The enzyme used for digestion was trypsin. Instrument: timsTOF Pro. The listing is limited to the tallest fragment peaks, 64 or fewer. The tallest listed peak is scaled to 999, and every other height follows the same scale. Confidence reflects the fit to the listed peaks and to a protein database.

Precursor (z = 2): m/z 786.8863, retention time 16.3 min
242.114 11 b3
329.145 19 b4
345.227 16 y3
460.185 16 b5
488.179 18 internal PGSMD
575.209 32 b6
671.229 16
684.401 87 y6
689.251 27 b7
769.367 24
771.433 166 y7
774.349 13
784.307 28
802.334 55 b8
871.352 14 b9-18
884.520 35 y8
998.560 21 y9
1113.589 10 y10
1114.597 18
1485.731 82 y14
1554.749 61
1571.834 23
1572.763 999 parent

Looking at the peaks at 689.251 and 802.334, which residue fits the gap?
Taking the difference yields 113.083, in agreement with leucine or isoleucine (L/I), residue mass 113.084.

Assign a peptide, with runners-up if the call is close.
{"SPGSMDNISPEIVAR": 0.99}